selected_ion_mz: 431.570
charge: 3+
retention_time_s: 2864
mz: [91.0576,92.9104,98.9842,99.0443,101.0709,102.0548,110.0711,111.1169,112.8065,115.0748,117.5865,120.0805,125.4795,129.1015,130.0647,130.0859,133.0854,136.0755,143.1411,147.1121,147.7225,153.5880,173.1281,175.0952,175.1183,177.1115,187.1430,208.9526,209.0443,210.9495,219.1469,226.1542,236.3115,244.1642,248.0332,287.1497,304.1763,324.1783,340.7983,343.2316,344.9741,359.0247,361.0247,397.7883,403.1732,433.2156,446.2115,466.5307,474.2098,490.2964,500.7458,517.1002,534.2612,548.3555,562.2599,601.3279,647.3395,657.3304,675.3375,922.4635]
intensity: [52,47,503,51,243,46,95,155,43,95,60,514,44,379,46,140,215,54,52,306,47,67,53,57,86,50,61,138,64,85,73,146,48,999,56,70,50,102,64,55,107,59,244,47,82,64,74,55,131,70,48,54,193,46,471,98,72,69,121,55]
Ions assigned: immonium Q 101.0709 | immonium E 102.0548 | immonium F 120.0805 | y1-H2O 129.1015 | y1-NH3 130.0859 | y1 147.1121 | y2-H2O 226.1542 | y2 244.1642 | b2-NH3 287.1497 | b2 304.1763 | y3 343.2316 | b3 433.2156 | y4 490.2964 | a4 534.2612 | b4 562.2599 | y5-NH3 601.3279 | b5-H2O 657.3304 | b5 675.3375
Call: FREELQFVPK
Conf.: 0.99
Modified residues: none; Share of listed intensity explained: 53%; Bond coverage: 8 of 9; Neutral mass: 1291.688 Da; Order not fixed by the main ion series: F1-R2

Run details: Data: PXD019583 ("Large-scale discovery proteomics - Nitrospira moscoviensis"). Organism of origin: Nitrospira moscoviensis. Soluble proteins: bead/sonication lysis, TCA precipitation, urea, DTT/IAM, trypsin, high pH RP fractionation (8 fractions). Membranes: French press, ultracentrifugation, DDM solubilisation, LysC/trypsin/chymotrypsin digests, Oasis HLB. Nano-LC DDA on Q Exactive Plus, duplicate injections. Recorded for this sample: run type: fraction series; strain: M-1; genome: NZ_CP011801.1; material: cells; medium: NOB mineral salts medium with nitrite; setting: membrane bioreactor, steady state; extract: soluble protein fraction, high pH reversed-phase fractionated; fraction: high pH fraction 5. Protease: trypsin.